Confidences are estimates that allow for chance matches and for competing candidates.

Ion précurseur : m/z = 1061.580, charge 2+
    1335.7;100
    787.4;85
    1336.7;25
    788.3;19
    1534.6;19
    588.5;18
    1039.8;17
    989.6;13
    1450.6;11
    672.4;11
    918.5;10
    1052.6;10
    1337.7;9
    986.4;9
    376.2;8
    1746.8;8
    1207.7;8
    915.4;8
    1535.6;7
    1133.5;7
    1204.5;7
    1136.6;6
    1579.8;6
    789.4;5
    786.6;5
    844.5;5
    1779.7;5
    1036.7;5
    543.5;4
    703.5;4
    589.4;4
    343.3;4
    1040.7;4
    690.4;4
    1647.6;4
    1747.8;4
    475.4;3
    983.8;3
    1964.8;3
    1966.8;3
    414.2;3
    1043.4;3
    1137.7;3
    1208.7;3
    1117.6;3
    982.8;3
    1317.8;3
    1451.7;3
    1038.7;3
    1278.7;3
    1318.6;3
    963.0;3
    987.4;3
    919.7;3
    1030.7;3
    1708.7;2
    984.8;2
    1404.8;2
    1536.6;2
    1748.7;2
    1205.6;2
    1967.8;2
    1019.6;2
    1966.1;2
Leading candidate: (tmt)-IAEEN(deam)GAAFAGGTDLVK(tmt) - 98%
Modifications: a TMT 6/10/11-plex tag on the N-terminus, deamidation on N5 and a TMT 6/10/11-plex tag on K17 | Bond coverage: 14 of 16 | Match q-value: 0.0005 | Organism: Mus musculus | Neutral mass: 2121.145 Da | Residues the ladder does not order: G11-T13
Peak annotations: {"b(1)": 343.3, "y(1)": 376.2, "b(2)": 414.2, "y(2)": 475.4, "y(3)": 588.5, "y(3) 13C": 589.4, "b(4)": 672.4, "y(4)": 703.5, "y(5)-H2O": 786.6, "b(5)": 787.4, "b(5) 13C": 788.3, "b(7)": 915.4, "y(7)": 918.5, "y(7) 13C": 919.7, "b(8)": 986.4, "b(8) 13C": 987.4, "y(8)": 989.6, "prec-H2O++": 1052.6, "b(9)": 1133.5, "y(9)": 1136.6, "y(9) 13C": 1137.7, "b(10)": 1204.5, "b(10) 13C": 1205.6, "y(10)": 1207.7, "y(10) 13C": 1208.7, "y(11)": 1278.7, "y(12)-H2O": 1317.8, "y(12)": 1335.7, "y(12) 13C": 1336.7, "y(13)": 1450.6, "y(13) 13C": 1451.7, "b(14)": 1534.6, "b(14) 13C": 1535.6, "y(14)": 1579.8, "y(15)": 1708.7, "b(16)": 1746.8, "b(16) 13C": 1747.8}

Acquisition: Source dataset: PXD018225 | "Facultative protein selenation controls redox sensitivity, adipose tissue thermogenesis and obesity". Source species: Mus musculus. Digestion of the proteins employed trypsin. Spectra were recorded on LTQ Orbitrap Velos using CID fragmentation. Fragments were measured at unit resolution, so match them within 0.5 m/z.